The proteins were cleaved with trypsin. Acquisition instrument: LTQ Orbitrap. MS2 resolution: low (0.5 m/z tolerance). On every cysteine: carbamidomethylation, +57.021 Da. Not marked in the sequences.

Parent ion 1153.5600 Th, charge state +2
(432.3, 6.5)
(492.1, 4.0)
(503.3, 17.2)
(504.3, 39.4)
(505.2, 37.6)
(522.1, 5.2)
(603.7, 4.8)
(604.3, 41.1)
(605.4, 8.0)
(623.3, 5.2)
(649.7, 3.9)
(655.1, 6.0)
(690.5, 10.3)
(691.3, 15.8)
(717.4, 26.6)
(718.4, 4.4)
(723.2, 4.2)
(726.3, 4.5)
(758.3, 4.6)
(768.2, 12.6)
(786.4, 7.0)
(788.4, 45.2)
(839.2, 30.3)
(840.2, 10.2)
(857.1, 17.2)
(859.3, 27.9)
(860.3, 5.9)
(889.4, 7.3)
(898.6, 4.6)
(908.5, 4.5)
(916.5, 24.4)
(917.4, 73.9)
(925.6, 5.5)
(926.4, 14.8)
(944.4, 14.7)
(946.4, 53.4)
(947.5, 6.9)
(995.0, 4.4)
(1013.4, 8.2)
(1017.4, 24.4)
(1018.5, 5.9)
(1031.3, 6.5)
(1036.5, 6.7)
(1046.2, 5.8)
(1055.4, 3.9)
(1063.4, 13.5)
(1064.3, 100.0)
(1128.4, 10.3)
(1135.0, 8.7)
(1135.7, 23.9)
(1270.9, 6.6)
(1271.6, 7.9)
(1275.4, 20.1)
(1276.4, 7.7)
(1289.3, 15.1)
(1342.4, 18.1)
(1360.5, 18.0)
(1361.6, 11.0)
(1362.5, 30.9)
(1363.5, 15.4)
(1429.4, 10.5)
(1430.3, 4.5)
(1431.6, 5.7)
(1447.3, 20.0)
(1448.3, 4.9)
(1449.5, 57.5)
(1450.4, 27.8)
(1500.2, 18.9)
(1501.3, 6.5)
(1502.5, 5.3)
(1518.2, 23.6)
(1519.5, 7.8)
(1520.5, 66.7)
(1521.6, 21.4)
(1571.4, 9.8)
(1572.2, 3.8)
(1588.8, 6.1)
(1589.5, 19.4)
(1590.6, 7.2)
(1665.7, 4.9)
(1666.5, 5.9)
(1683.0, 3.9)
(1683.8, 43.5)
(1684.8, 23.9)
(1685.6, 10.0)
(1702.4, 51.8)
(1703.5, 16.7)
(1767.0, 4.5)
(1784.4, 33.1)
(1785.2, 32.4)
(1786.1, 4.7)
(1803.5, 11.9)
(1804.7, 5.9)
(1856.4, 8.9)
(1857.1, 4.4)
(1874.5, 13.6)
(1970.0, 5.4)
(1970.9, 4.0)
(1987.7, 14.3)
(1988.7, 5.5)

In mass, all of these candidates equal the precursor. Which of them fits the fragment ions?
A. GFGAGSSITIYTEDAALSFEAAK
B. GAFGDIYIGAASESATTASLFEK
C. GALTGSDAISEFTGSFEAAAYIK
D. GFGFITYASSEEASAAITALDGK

Final answer: D, GFGFITYASSEEASAAITALDGK. b and y ions matched: 0 for A, 4 for B, 3 for C and 28 for D.

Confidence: 99%
Peak assignments:
mz,ion
1520.5,y16
1449.5,y15
946.4,y10
1702.4,b17
788.4,y8
1683.8,y17
604.3,y6
504.3,b5-H2O
1784.4,y18
1785.2,y18 M+1
1362.5,y14
839.2,b8-H2O
859.3,y9
1450.4,y15 M+1
717.4,y7
916.5,a9
1017.4,y11
1684.8,y17 M+1
1521.6,y16 M+1
1275.4,y13
1447.3,b14
1589.5,b16
1342.4,b13-H2O
1360.5,b13
503.3,y5
857.1,b8
1703.5,b17 M+1
1363.5,y14 M+1
1289.3,b12
926.4,b9-H2O
944.4,b9
1987.7,b20
1874.5,b19
768.2,b7-H2O
1803.5,b18
1361.6,b13 M+1
1429.4,b14-H2O
1128.4,y12-H2O
840.2,b8-H2O M+1
1013.4,b10-H2O
605.4,y6 M+1
1271.6,b12-H2O
1276.4,y13 M+1
1590.6,b16 M+1
786.4,b7
947.5,y10 M+1
1031.3,b10
432.3,y4
1018.5,y11 M+1
1666.5,y17-NH3
1804.7,b18 M+1
860.3,y9 M+1
1431.6,y15-H2O
1988.7,b20 M+1
1970.0,b20-H2O
522.1,b5
623.3,b6
1448.3,b14 M+1
1665.7,y17-H2O
758.3,a7
1430.3,b14-H2O M+1
718.4,y7 M+1
1970.9,b20-H2O M+1